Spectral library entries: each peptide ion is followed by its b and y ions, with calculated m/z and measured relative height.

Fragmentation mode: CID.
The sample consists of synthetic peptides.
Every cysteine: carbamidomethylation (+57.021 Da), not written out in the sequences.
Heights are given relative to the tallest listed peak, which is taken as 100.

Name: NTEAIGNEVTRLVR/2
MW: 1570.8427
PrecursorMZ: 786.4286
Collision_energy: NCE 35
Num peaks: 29
274.187 3 y2
345.140 13 b3
387.271 14 y3
416.178 12 b4
493.791 5 y8²⁺
522.301 18 y9²⁺
529.262 5 b5
543.373 10 y4
578.844 12 y10²⁺
586.283 5 b6
593.297 8 b11²⁺
614.362 100 y11²⁺
644.420 12 y5
699.373 6 b13²⁺
700.326 13 b7
729.407 26 y13²⁺
743.489 33 y6
829.369 10 b8
872.531 1 y7
928.437 4 b9
986.574 3 y8
1029.485 8 b10
1043.596 10 y9
1156.680 4 y10
1185.586 9 b11
1227.717 4 y11
1298.670 4 b12
1356.759 2 y12
1397.738 61 b13

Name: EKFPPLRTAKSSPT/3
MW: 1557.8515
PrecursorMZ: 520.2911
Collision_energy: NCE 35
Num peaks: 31
203.110 1 b3²⁺
217.118 8 y2
258.145 2 b2
300.163 1 b5²⁺
304.150 2 y3
346.185 1 y7²⁺
391.182 1 y4
405.213 9 b3
424.235 3 y8²⁺
434.756 10 b7²⁺
480.777 16 y9²⁺
485.279 4 b8²⁺
519.277 1 y5
520.798 1 b9²⁺
529.304 20 y10²⁺
577.830 100 y11²⁺
590.314 1 y6
599.319 2 b5
628.362 1 b11²⁺
651.364 82 y12²⁺
671.878 3 b12²⁺
691.362 2 y7
712.403 2 b6
715.412 2 y13²⁺
720.404 16 b13²⁺
847.463 1 y8
868.504 1 b7
960.547 1 y9
969.552 1 b8
1040.589 1 b9
1057.600 1 y10

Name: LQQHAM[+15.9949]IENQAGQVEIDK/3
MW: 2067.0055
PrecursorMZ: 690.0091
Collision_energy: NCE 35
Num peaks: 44
242.150 2 b2
262.140 8 y2
302.171 1 y5²⁺
363.174 1 b6²⁺
366.200 1 y6²⁺
370.208 1 b3
375.224 9 y3
419.716 3 b7²⁺
430.230 1 y8²⁺
484.237 18 b8²⁺
494.259 5 y9²⁺
504.266 20 y4
507.267 2 b4
541.258 28 b9²⁺
551.280 18 y10²⁺
578.305 7 b5
603.335 26 y5
605.288 89 b10²⁺
615.802 10 y11²⁺
640.806 100 b11²⁺
669.317 31 b12²⁺
672.344 41 y12²⁺
725.340 12 b6
731.393 6 y6
733.346 20 b13²⁺
745.861 2 y13²⁺
781.380 2 y14²⁺
782.880 22 b14²⁺
788.415 98 y7
838.424 16 b7
847.402 19 b15²⁺
849.909 1 y15²⁺
859.452 68 y8
903.944 29 b16²⁺
913.939 8 y16²⁺
961.457 24 b17²⁺
967.467 16 b8
987.511 8 y9
1081.510 6 b9
1101.553 11 y10
1209.568 1 b10
1230.596 1 y11
1280.605 1 b11
1337.627 1 b12

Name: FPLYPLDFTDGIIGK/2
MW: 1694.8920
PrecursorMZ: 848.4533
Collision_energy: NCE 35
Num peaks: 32
245.128 1 b2
317.218 2 y3
352.203 1 y7²⁺
358.213 6 b3
425.737 1 y8²⁺
430.302 1 y4
483.251 1 y9²⁺
487.324 8 y5
521.276 16 b4
539.793 1 y10²⁺
588.319 5 y11²⁺
602.351 2 y6
618.329 1 b5
669.851 5 y12²⁺
703.398 3 y7
726.393 1 y13²⁺
731.413 2 b6
774.919 11 y14²⁺
850.467 1 y8
965.494 5 y9
993.508 1 b8
1078.578 4 y10
1094.556 1 b9
1175.631 100 y11
1209.583 5 b10
1266.604 2 b11
1338.694 14 y12
1379.688 3 b12
1451.778 6 y13
1492.772 3 b13
1548.831 1 y14
1549.794 1 b14

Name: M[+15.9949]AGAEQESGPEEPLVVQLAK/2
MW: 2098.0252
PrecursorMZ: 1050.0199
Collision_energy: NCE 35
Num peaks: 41
331.234 4 y3
347.138 2 b4
459.293 20 y4
476.181 10 b5
558.361 48 y5
563.329 2 y10²⁺
604.240 8 b6
640.366 1 y12²⁺
657.429 13 y6
733.282 22 b7
748.404 2 y14²⁺
770.513 5 y7
812.433 6 y15²⁺
820.314 25 b8
867.566 100 y8
876.954 4 y16²⁺
877.336 21 b9
912.473 3 y17²⁺
940.984 29 y18²⁺
974.388 4 b10
976.502 3 y19²⁺
996.609 31 y9
1103.431 12 b11
1125.651 4 y10
1222.704 96 y11
1232.474 47 b12
1279.726 99 y12
1329.526 2 b13
1366.758 99 y13
1442.610 11 b14
1495.800 33 y14
1541.679 35 b15
1623.859 22 y15
1640.747 28 b16
1752.901 9 y16
1768.806 9 b17
1823.938 1 y17
1880.960 1 y18
1881.890 7 b18
1951.997 1 y19
1952.927 3 b19

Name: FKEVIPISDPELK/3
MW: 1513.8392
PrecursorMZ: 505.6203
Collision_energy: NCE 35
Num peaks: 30
147.113 1 y1
203.110 1 b3²⁺
243.650 1 y4²⁺
252.644 1 b4²⁺
260.197 1 y2
276.171 1 b2
301.163 1 y5²⁺
309.186 5 b5²⁺
344.679 2 y6²⁺
357.713 14 b6²⁺
389.239 1 y3
405.213 1 b3
414.255 15 b7²⁺
449.748 100 y8²⁺
457.771 4 b8²⁺
486.292 6 y4
515.284 1 b9²⁺
563.811 1 b10²⁺
601.319 5 y5
617.366 46 b5
620.345 1 y11²⁺
628.332 1 b11²⁺
684.874 1 b12²⁺
688.351 25 y6
714.419 3 b6
801.435 3 y7
827.503 1 b7
898.488 9 y8
914.535 1 b8
1029.562 1 b9

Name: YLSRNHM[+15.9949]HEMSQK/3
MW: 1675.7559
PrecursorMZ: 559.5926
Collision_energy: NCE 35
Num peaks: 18
277.155 7 b2
380.176 30 y6²⁺
386.198 11 b6²⁺
453.694 17 y7²⁺
459.716 30 b7²⁺
493.244 21 y4
520.288 32 b4
522.224 24 y8²⁺
528.246 77 b8²⁺
592.767 18 b9²⁺
622.286 13 y5
657.296 4 y10²⁺
700.812 53 y11²⁺
757.354 13 y12²⁺
759.345 26 y6
765.832 100 b12²⁺
771.390 13 b6
918.425 5 b7

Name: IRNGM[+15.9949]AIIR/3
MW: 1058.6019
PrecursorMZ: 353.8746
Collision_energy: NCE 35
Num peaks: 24
175.119 10 y1
192.621 1 b3²⁺
201.147 19 y3²⁺
221.132 2 b4²⁺
236.666 9 y4²⁺
270.192 5 b2
288.203 100 y2
294.650 57 b5²⁺
310.183 25 y5²⁺
330.168 27 b6²⁺
338.694 11 y6²⁺
384.235 5 b3
386.710 16 b7²⁺
395.716 7 y7²⁺
401.287 55 y3
441.257 7 b4
443.252 5 b8²⁺
472.324 81 y4
473.766 23 y8²⁺
588.292 7 b5
619.360 1 y5
659.329 15 b6
676.381 1 y6
772.413 1 b7

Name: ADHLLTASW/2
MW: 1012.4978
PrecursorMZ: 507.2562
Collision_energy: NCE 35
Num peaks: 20
187.071 1 b2
205.097 53 y1
219.111 1 b4²⁺
292.129 60 y2
324.130 2 b3
326.177 1 b6²⁺
363.166 11 y3
405.211 6 b8²⁺
414.224 11 y7²⁺
437.214 6 b4
464.214 23 y4
471.738 1 y8²⁺
550.298 37 b5
577.298 4 y5
651.346 23 b6
690.382 1 y6
722.383 49 b7
809.415 100 b8
827.441 1 y7
942.468 1 y8

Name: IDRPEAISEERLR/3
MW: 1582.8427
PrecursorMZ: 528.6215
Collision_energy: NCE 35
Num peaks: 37
175.119 12 y1
193.113 1 b3²⁺
222.656 20 y3²⁺
229.118 2 b2
287.177 89 y4²⁺
288.203 10 y2
341.680 2 b6²⁺
351.698 3 y5²⁺
385.219 21 b3
395.214 6 y6²⁺
398.222 6 b7²⁺
441.738 3 b8²⁺
444.304 3 y3
451.756 4 y7²⁺
482.272 2 b4
487.275 33 y8²⁺
506.259 1 b9²⁺
551.796 4 y9²⁺
570.780 1 b10²⁺
573.347 4 y4
600.323 100 y10²⁺
611.315 17 b5
648.831 32 b11²⁺
678.373 1 y11²⁺
682.352 30 b6
702.389 2 y5
705.373 25 b12²⁺
735.887 1 y12²⁺
789.421 5 y6
795.436 13 b7
882.468 3 b8
902.505 1 y7
973.543 1 y8
1011.511 27 b9
1102.585 1 y9
1140.553 7 b10
1296.654 1 b11

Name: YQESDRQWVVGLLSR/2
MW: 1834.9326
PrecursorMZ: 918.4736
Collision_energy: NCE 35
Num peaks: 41
262.151 1 y2
292.129 3 b2
372.242 3 y7²⁺
375.235 8 y3
421.172 2 b3
454.199 2 b7²⁺
465.282 2 y8²⁺
488.319 5 y4
508.204 2 b4
529.311 5 y9²⁺
545.341 29 y5
547.239 7 b8²⁺
596.773 3 b9²⁺
607.362 100 y10²⁺
623.231 6 b5
644.409 24 y6
646.307 2 b10²⁺
664.875 5 y11²⁺
674.818 4 b11²⁺
708.391 65 y12²⁺
731.360 7 b12²⁺
743.477 20 y7
772.913 11 y13²⁺
779.332 14 b6
831.418 6 b14²⁺
836.942 8 y14²⁺
907.390 11 b7
929.557 21 y8
1057.615 26 y9
1093.470 10 b8
1192.538 16 b9
1213.716 1 y10
1291.607 20 b10
1328.743 6 y11
1348.628 10 b11
1415.775 5 y12
1461.712 9 b12
1544.818 1 y13
1574.796 4 b13
1661.828 7 b14
1672.877 1 y14

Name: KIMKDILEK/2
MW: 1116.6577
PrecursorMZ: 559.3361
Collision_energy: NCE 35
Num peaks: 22
242.186 6 b2
251.165 1 b4²⁺
276.155 8 y2
308.678 1 b5²⁺
309.179 1 y5²⁺
365.220 1 b6²⁺
373.226 8 y6²⁺
373.227 8 b3
389.239 8 y3
438.747 5 y7²⁺
486.283 6 b8²⁺
495.289 38 y8²⁺
501.322 12 b4
502.324 47 y4
616.349 14 b5
617.350 28 y5
729.433 7 b6
745.445 26 y6
842.517 20 b7
876.486 100 y7
971.559 40 b8
989.570 61 y8

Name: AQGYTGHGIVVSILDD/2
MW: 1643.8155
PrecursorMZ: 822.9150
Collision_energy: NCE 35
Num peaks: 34
249.072 3 y2
362.156 17 y3
420.188 1 b4
443.214 3 b9²⁺
475.240 6 y4
521.235 3 b5
534.290 1 y10²⁺
542.283 13 b11²⁺
562.272 30 y5
578.257 5 b6
585.799 15 b12²⁺
613.325 3 y12²⁺
642.341 15 b13²⁺
661.340 19 y6
698.883 29 b14²⁺
715.316 10 b7
723.367 10 y14²⁺
756.396 100 b15²⁺
760.409 26 y7
772.337 15 b8
787.396 19 y15²⁺
873.493 3 y8
885.421 24 b9
930.514 3 y9
984.490 33 b10
1067.573 5 y10
1083.558 83 b11
1124.595 4 y11
1170.590 15 b12
1225.642 6 y12
1283.674 38 b13
1388.706 1 y13
1396.758 3 b14
1445.727 3 y14